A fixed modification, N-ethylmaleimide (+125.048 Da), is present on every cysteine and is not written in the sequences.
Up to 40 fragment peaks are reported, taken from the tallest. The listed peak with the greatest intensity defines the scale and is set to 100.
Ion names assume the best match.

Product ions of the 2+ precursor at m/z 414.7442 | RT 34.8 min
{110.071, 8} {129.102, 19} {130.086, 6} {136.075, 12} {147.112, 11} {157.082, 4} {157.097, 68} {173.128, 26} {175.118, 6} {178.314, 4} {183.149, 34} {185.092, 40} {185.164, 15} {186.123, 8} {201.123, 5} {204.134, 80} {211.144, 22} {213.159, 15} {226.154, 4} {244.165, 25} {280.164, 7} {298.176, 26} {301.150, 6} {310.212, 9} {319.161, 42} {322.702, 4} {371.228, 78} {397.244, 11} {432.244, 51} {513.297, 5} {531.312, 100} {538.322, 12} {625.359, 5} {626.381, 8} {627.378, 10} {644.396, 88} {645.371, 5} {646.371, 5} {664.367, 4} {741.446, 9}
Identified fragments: 147.112 = y1 +K | 204.134 = y2 +G | 319.161 = y3 +D | 432.244 = y4 +I | 531.312 = y5 +V | 644.396 = y6 +I | 322.702 = y6^2 | 741.446 = y7 +P | 371.228 = y7^2 | 185.092 = b2 +SP | 298.176 = b3 +I | 397.244 = b4 +V | 625.359 = b6 +ID | 129.102 = y1-H2O | 130.086 = y1-NH3 | 186.123 = y2-H2O | 301.150 = y3-H2O | 513.297 = y5-H2O | 626.381 = y6-H2O | 280.164 = b3-H2O | 664.367 = b7-H2O | 157.097 = a2 | 183.149 = PI-CO internal | 185.164 = IV-CO internal | 211.144 = PI internal | 213.159 = IV internal | 310.212 = PIV internal | 538.322 = PIVID internal
Proposed peptide: SPIVIDGK
Certainty: 0.99
Monoisotopic mass: 827.4753 Da; Precursor mass error: -1.7 ppm; Backbone bonds with an ion: 7 of 7; Measured neutral mass: 827.474 Da; Specificity: one end was not made by the enzyme; Stretches of unproven order: none

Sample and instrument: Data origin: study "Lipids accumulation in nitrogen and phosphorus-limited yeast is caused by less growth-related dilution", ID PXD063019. Species in the dataset: Yarrowia lipolytica and Rhodotorula toruloides. Conditions of this sample: strain: IFO0880; material: cells; method: label-free data-dependent acquisition, Orbitrap Fusion Lumos. Digestion was done with trypsin. Peptides were fragmented with HCD.